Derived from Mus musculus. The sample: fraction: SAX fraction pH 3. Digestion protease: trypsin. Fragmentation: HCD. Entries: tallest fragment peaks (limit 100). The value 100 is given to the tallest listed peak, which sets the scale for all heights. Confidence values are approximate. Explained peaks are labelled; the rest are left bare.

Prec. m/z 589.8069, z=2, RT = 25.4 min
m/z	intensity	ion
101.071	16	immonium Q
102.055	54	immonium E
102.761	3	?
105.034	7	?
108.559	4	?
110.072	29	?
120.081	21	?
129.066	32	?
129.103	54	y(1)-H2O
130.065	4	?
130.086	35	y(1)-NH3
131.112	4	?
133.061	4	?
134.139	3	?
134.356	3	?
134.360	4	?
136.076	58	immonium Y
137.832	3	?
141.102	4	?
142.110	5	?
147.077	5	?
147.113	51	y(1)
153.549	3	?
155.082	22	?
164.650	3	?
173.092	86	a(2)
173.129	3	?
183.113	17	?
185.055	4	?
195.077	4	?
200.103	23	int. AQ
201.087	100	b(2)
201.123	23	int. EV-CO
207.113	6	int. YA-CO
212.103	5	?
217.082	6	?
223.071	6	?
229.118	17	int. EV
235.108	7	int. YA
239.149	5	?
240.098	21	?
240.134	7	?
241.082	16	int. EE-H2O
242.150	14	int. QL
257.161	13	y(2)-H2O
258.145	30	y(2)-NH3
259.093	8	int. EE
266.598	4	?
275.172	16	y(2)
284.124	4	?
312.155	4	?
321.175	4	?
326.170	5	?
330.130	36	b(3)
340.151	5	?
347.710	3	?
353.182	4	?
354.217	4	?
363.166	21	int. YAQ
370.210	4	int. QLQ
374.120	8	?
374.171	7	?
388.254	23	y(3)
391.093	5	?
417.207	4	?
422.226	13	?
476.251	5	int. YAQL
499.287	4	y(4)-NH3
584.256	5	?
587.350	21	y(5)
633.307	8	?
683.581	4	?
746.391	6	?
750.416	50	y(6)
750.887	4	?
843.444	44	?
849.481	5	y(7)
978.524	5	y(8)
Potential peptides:
1. AEEVYAQLQK (secure, 99%)
Error: +1.1 ppm | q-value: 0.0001 | Species: Mus musculus | Order not shown by the fragments: A1-E2, A6-Q7